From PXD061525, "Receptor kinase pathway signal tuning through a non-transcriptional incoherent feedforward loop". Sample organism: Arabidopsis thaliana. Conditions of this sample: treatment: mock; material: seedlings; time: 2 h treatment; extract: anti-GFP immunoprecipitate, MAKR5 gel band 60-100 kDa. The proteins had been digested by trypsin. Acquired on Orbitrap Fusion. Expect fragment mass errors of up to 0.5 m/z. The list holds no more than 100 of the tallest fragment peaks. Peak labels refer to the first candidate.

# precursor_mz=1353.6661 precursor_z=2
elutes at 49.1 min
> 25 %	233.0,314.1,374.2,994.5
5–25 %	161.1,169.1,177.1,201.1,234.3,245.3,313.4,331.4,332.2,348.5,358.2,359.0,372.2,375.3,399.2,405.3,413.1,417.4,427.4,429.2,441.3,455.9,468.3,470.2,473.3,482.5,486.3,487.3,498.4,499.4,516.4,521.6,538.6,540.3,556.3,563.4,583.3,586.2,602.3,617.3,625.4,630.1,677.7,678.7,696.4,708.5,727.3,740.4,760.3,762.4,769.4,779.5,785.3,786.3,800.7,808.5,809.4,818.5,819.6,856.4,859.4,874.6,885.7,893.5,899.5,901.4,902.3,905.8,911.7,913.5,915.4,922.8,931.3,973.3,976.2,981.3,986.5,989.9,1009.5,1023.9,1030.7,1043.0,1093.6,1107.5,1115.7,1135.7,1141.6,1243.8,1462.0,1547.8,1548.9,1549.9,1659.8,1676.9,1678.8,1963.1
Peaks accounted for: y2+ +SK = 234.3; y7+ = 808.5; y9+ +AD = 994.5; y10+ +L = 1107.5; y14+ = 1547.8; y15+ +E = 1676.9; b2+ +IM = 245.3; b3+ +S = 332.2; b10+ = 1030.7; y15-NH3+ = 1659.8; b3-H2O+ = 314.1; b4-H2O+ = 427.4; b5-H2O+ = 540.3; b9-H2O+ = 913.5; b11-H2O+ = 1141.6; y7+ isotope = 809.4; y14+ isotope = 1548.9
Shortlist:
1. IMSLIDSGNVEPTELLADMDSQISK (90%)
Molecular formula: C114H192N28O43S2; Calculated monoisotopic mass: 2705.3139 Da; Precursor mass error: +1.4 ppm